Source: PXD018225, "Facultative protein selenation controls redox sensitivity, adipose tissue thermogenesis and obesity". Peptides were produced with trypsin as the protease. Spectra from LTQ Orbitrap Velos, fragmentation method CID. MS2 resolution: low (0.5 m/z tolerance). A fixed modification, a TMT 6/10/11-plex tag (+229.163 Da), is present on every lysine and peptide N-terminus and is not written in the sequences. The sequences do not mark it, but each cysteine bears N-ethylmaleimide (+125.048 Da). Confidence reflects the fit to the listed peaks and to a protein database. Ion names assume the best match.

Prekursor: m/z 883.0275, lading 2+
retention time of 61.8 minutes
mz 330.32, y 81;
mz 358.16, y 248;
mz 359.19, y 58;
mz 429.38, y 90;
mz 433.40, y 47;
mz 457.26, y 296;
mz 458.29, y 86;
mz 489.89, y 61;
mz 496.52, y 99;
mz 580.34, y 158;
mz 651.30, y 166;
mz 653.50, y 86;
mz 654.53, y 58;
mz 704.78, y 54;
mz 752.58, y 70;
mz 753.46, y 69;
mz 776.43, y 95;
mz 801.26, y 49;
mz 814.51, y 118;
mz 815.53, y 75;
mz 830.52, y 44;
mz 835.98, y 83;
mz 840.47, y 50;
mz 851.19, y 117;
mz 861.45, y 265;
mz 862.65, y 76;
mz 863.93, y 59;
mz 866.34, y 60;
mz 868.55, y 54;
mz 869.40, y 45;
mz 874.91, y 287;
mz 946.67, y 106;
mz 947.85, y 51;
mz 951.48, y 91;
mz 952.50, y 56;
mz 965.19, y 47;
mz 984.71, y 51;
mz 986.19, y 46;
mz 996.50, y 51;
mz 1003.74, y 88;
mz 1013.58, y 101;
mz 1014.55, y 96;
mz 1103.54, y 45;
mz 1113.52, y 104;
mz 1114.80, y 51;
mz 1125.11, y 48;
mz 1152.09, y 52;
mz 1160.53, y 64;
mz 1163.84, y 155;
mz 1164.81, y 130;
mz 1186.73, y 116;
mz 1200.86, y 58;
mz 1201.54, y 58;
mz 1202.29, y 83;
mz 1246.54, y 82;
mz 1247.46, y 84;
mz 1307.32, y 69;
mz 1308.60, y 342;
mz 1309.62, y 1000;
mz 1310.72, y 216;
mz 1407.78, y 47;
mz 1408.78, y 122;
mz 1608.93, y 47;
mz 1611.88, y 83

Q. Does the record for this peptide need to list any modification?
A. Modifications to report: none.

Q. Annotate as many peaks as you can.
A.
| m/z | ion |
|---|---|
| 433.40 | y2 +GK |
| 580.34 | y3 +F |
| 651.30 | y4 +A |
| 814.51 | y5 +Y |
| 1013.58 | y7 +QA |
| 1308.60 | y10 +PVV |
| 1407.78 | y11 +V |
| 358.16 | b1 +Q |
| 457.26 | b2 +V |
| 653.50 | b4 +PV |
| 752.58 | b5 +V |
| 951.48 | b7 +QA |
| 1114.80 | b8 +Y |
| 868.55 | y6-NH3 |
| 996.50 | y7-NH3 |
| 330.32 | a1 |
| 429.38 | a2 |
| 458.29 | b2 13C |
| 815.53 | y5 13C |
| 952.50 | b7 13C |

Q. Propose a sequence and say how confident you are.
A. QVPVVQAYAFGK
Confidence: 99%

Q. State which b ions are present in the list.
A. b1, b2, b4, b5, b7 and b8.

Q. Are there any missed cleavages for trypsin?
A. No missed cleavages.

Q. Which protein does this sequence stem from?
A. 5'-nucleotidase (Nt5e, Q61503), residues 276 to 287 (not unique: other genes encoding it, 1).

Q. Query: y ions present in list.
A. y2, y3, y4, y5, y7, y10 and y11.